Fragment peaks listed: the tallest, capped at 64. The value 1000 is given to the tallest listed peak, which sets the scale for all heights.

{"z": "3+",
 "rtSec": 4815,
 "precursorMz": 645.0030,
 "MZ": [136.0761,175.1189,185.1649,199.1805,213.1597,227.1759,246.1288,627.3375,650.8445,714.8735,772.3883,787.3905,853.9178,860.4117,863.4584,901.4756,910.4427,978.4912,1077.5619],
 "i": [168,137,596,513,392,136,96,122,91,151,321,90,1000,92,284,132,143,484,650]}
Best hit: ILYDQAGRPSLWSPSSR
Confidence: 90%
Mods: none | Formula: C86H133N25O26 | Error: +0.9 ppm | Cleavages seen: 5 of 16 | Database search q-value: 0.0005 | Observed mass: 1931.987 Da | Order taken from the database: A6-S16
Peak annotations: 175.1189 y1 +R, 650.8445 y12 2+, 714.8735 y13 2+ +Q, 772.3883 y14 2+ +D, 853.9178 y15 2+ +Y, 227.1759 b2 +IL, 199.1805 a2, 136.0761 immonium Y

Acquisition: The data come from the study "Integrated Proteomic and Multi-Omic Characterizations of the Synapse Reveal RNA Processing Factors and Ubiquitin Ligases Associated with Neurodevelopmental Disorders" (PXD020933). The study covers Homo sapiens and Mus musculus. Conditions of this sample: material: fetal cortex; time: third trimester; extract: postsynaptic density fraction. Cleavage enzyme: trypsin. Instrument: Q Exactive; fragmentation: HCD.